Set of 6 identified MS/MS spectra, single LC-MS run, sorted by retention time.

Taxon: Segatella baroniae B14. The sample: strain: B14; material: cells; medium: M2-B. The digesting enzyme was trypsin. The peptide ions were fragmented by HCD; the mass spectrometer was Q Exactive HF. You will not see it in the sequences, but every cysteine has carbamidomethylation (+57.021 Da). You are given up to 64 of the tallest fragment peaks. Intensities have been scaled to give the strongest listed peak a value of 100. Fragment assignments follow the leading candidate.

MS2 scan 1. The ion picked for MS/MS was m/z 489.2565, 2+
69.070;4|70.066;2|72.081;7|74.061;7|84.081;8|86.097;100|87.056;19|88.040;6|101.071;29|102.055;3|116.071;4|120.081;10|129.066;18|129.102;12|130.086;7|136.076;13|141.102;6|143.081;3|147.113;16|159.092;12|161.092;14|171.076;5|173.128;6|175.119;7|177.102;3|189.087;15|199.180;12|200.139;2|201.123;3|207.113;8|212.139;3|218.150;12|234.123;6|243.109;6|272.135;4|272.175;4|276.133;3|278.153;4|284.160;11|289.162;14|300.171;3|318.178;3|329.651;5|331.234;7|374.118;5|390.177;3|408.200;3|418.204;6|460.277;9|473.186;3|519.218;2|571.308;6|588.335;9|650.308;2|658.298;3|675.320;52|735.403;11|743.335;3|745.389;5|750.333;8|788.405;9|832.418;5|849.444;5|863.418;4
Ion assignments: 86.097 is immonium L/I, 101.071 is a(2), 87.056 is immonium N, 129.066 is b(2), 147.113 is y(1), 218.150 is y(2), 129.102 is y(1)-H2O, 735.403 is y(6), 120.081 is immonium F, 588.335 is y(5), 460.277 is y(4), 84.081 is immonium K-NH3, 130.086 is y(1)-NH3, 331.234 is y(3), 571.308 is y(5)-NH3, 243.109 is b(3), 849.444 is y(7), 832.418 is y(7)-NH3, 201.123 is y(2)-NH3, 102.055 is immonium E, 390.177 is b(4), 743.335 is b(7)-NH3, 276.133 is int FQ, 200.139 is y(2)-H2O, 519.218 is int NFQE
Call: GANFQELAK - 99%
Mods: none; Bond coverage: 7 of 8; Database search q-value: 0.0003

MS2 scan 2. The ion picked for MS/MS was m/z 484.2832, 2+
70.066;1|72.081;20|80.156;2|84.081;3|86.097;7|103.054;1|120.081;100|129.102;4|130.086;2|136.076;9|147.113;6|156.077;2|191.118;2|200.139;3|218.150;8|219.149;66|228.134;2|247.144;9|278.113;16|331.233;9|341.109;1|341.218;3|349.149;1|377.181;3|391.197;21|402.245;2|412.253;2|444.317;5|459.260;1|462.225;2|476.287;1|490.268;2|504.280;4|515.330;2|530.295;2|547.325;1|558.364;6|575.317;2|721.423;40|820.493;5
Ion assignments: 120.081 is immonium F, 219.149 is a(2), 721.423 is y(6), 391.197 is int YNL, 72.081 is immonium V, 278.113 is int YN, 247.144 is b(2), 136.076 is immonium Y, 331.233 is y(3), 218.150 is y(2), 86.097 is immonium L/I, 558.364 is y(5), 147.113 is y(1), 444.317 is y(4), 820.493 is y(7), 129.102 is y(1)-H2O, 504.280 is int YNLL, 341.218 is int NLL, 84.081 is immonium K-NH3, 200.139 is y(2)-H2O, 377.181 is int VYN, 228.134 is int NL, 130.086 is y(1)-NH3, 412.253 is int NLLA, 490.268 is int VYNL
Call: FVYNLLAK - 99%
Mods: none; Bond coverage: 7 of 7; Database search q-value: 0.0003

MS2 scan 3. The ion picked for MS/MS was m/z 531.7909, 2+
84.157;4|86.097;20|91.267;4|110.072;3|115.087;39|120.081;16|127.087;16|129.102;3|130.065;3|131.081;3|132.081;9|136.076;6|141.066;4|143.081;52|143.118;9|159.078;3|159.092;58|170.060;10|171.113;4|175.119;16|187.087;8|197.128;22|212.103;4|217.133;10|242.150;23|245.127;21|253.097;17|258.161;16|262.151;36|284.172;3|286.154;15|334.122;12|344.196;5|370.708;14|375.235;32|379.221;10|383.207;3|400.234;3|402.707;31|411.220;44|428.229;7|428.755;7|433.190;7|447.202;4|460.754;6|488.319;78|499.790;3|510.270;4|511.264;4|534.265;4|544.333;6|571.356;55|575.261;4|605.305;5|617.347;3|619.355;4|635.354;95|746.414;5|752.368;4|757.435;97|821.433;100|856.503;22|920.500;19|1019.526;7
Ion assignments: 821.433 is y(6), 757.435 is y(6)-CH4SO, 635.354 is y(5), 488.319 is y(4), 159.092 is immonium W, 571.356 is y(5)-CH4SO, 143.081 is b(2), 411.220 is y(6)²⁺, 115.087 is a(2), 262.151 is y(2), 375.235 is y(3), 402.707 is y(6)-NH3²⁺, 242.150 is b(3), 856.503 is y(7)-CH4SO, 245.127 is y(2)-NH3, 86.097 is immonium L/I, 920.500 is y(7), 175.119 is y(1), 258.161 is int VW-CO, 286.154 is int VW, 334.122 is int WM[+15.9949], 379.221 is y(6)-CH4SO²⁺, 143.118 is int AV-CO, 428.229 is b(4), 428.755 is y(7)-CH4SO²⁺, 433.190 is int VWM[+15.9949], 460.754 is y(7)²⁺, 171.113 is int AV, 511.264 is b(5)-CH4SO, 575.261 is b(5), 499.790 is p-CH4SO²⁺, 617.347 is y(5)-H2O, 400.234 is a(4)
Call: AAVWM[+15.9949]LLSR - 99%
Mods: oxidation on M5; Bond coverage: 7 of 8; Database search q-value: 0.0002
Probable second peptide in the scan: ASAPFVPGLFASYHK, charge 3, m/z 531.28; its peaks: 159.078 is b(2), 284.172 is y(2), 534.265 is y(4), 605.305 is y(5), 752.368 is y(6), 1019.526 is y(9)

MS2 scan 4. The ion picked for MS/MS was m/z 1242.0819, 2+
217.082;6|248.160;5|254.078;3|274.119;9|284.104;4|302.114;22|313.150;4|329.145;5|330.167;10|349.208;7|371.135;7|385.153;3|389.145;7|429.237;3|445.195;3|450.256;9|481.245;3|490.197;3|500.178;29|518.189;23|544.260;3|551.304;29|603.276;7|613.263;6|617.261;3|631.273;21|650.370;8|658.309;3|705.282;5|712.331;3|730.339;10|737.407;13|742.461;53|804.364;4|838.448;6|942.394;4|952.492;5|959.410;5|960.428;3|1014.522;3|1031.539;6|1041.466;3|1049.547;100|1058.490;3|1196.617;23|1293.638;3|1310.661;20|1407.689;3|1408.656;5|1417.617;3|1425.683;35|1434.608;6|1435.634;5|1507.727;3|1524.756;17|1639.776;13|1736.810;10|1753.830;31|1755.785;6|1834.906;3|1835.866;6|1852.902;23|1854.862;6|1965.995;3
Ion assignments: 1049.547 is y(10), 1425.683 is y(13), 1753.830 is y(16), 551.304 is y(5), 500.178 is b(4)-H2O, 1196.617 is y(11), 518.189 is b(4), 1852.902 is y(17), 302.114 is b(2), 631.273 is b(5), 1310.661 is y(12), 1524.756 is y(14), 1639.776 is y(15), 737.407 is y(7), 330.167 is int SEI, 1736.810 is y(16)-NH3, 730.339 is b(6), 450.256 is y(4), 274.119 is a(2), 650.370 is y(6), 371.135 is b(3)-H2O, 389.145 is b(3), 349.208 is y(3), 603.276 is a(5), 838.448 is y(8), 1434.608 is b(12), 1031.539 is y(10)-H2O, 613.263 is b(5)-H2O, 1835.866 is y(17)-NH3, 217.082 is int SE, 248.160 is y(2), 959.410 is b(8), 329.145 is int VND, 1408.656 is y(13)-NH3, 952.492 is y(9), 313.150 is int PNT, 942.394 is b(8)-NH3, 284.104 is b(2)-H2O, 1293.638 is y(12)-NH3, 1965.995 is y(18), 1507.727 is y(14)-NH3, 1041.466 is b(9)-NH3, 1058.490 is b(9), 712.331 is b(6)-H2O, 429.237 is int SEIV, 490.197 is a(4), 1407.689 is y(13)-H2O
Call: DWSEIVNDVDNFPNTSVTTTTK - 99%
Mods: none; Bond coverage: 19 of 21; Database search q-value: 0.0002

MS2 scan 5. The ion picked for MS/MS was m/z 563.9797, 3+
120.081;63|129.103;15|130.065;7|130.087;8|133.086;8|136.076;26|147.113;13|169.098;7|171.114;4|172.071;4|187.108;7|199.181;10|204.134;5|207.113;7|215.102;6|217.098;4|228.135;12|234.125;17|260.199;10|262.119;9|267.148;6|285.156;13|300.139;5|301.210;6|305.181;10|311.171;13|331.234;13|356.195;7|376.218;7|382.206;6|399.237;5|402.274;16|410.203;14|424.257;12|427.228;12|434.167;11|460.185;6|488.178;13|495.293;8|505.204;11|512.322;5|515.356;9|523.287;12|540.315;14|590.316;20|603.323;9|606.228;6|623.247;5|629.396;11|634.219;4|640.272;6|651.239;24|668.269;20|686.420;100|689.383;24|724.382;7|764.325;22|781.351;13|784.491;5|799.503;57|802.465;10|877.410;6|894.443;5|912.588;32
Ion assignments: 120.081 is immonium F, 689.383 is y(7), 590.316 is y(6), 129.103 is y(1)-H2O, 147.113 is y(1), 311.171 is b(3)-H2O, 424.257 is b(4)-H2O, 228.135 is b(2), 802.465 is y(8), 305.181 is y(3), 130.087 is y(1)-NH3, 187.108 is y(2)-NH3, 376.218 is y(4), 724.382 is b(7)-NH3, 300.139 is int PAM, 204.134 is y(2)
Call: VQTIPAMFLVDVATGK - 99%
Mods: none; Bond coverage: 8 of 15; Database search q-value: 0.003

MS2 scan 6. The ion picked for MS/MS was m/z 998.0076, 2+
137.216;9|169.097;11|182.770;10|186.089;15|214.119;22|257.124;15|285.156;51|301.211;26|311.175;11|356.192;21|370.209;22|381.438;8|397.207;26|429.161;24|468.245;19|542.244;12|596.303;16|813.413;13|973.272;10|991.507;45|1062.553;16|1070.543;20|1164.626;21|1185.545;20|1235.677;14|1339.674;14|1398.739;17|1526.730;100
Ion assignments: 1526.730 is y(13), 285.156 is b(3), 214.119 is b(2), 370.209 is int NAAL, 356.192 is b(4), 1185.545 is y(10), 1070.543 is y(9), 257.124 is int NAA, 186.089 is int NA, 813.413 is y(7)
Call: VNAALPMIDAWYDAFGIK - 90%
Mods: none; Bond coverage: 7 of 17; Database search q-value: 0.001